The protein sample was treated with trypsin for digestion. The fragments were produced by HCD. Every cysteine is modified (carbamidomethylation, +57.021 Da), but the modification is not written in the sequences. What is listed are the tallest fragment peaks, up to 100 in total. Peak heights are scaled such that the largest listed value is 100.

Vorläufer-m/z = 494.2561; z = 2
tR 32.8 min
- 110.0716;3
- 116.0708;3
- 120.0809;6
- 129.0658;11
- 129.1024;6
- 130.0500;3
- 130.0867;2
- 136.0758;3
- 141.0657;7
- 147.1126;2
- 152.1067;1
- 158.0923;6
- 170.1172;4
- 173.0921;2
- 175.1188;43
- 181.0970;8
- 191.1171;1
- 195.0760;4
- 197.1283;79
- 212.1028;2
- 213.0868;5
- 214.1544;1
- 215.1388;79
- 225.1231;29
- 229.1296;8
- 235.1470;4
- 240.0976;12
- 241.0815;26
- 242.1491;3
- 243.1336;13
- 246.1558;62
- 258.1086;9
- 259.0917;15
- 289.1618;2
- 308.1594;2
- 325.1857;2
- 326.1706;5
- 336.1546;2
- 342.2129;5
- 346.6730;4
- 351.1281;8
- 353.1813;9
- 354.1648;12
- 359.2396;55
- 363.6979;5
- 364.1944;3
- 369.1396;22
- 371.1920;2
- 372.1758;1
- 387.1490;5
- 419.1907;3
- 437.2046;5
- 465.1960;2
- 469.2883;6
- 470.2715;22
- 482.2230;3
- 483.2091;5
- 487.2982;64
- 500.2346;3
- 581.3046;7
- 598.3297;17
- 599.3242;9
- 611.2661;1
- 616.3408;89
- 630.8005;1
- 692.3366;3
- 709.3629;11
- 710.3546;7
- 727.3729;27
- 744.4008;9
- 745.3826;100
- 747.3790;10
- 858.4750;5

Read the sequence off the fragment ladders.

The precursor's neutral mass is 986.498 Da, given m/z 494.2561 and charge 2+.

The y series is read from the C-terminus and starts from water plus a proton (19.018):
y1 175.1188: +156.1010 = R
y2 246.1558: +71.0370 = A
y3 359.2396: +113.0838 = L/I
y4 487.2982: +128.0586 = Q
y5 616.3408: +129.0426 = E
y6 745.3826: +129.0418 = a gap consistent with E
y7 858.4750: +113.0924 = L/I
Subtracting the last y ion from MH+: 129.03 = E

The b series is read from the N-terminus and starts from a proton (1.007):
b2 243.1336: +242.1263 = perhaps E + L/I, or K + N (order unknown)
b3 372.1758: +129.0422 = a gap consistent with E

These steps get as far as EL[129.0422]EQLAR, leaving the gaps open. I and L are not distinguished.

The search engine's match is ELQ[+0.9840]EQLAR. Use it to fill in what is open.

129.0422 Da is Q[+0.9840], whose residues add up to 129.043.
Calculated mass 986.503 Da; observed 986.498 Da.

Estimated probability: 98%
Peak assignments: 158.0923 y1-17 | 175.1188 y1 | 214.1544 int QL-28 | 215.1388 a2 | 225.1231 b2-18 | 229.1296 y2-17 | 240.0976 int EQ-18 | 241.0815 int Q[+0.9840]E-18 | 242.1491 int QL | 243.1336 b2 | 246.1558 y2 | 258.1086 int EQ | 259.0917 int Q[+0.9840]E | 342.2129 y3-17 | 353.1813 int EQL-18 | 354.1648 b3-18 | 359.2396 y3 | 369.1396 int Q[+0.9840]EQ-18 | 371.1920 int EQL | 372.1758 b3 | 387.1490 int Q[+0.9840]EQ | 469.2883 y4-18 | 470.2715 y4-17 | 483.2091 b4-18 | 487.2982 y4 | 500.2346 int LQ[+0.9840]EQ | 598.3297 y5-18 | 611.2661 b5-18 | 616.3408 y5 | 727.3729 y6-18 | 745.3826 y6 | 858.4750 y7